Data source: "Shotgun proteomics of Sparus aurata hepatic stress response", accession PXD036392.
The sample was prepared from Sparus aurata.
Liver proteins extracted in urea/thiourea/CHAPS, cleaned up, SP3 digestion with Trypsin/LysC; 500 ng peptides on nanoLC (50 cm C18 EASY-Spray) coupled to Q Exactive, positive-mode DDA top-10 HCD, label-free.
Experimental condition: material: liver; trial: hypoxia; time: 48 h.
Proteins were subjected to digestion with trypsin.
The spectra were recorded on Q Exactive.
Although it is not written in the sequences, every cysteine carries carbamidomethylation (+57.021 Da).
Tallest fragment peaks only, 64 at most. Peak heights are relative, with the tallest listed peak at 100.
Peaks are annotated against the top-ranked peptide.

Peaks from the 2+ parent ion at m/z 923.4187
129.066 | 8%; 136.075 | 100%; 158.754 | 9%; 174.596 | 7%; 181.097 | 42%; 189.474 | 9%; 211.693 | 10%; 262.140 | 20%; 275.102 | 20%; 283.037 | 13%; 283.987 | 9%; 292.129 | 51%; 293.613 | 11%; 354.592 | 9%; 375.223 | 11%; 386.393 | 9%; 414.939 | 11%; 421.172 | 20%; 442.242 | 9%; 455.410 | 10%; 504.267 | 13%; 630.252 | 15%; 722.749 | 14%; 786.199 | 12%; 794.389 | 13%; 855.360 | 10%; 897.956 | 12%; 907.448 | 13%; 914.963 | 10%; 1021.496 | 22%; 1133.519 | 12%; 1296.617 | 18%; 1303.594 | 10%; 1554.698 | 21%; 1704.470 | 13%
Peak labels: 262.140 y2 | 375.223 y3 | 504.267 y4 | 907.448 y7 | 1021.496 y8 | 1296.617 y10 | 1554.698 y12 | 292.129 b2 | 421.172 b3 | 275.102 b2-NH3 | 136.075 imm(Y)
Proposed sequence: YQEEFQNFQQELDK [firm, 99%]
Molecular formula: C82H116N20O29
Theoretical neutral mass: 1844.8217 Da
Precursor error: +0.6 ppm
Bonds covered: 8 of 13
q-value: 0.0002
Protein match: Lectin, mannose-binding, 1 (LMAN1, A0A671VGK8)
Neutral mass: 1844.823 Da
Residues whose order the peaks leave open: Y1-Q2, F5-Q6, F8-Q10, D13-K14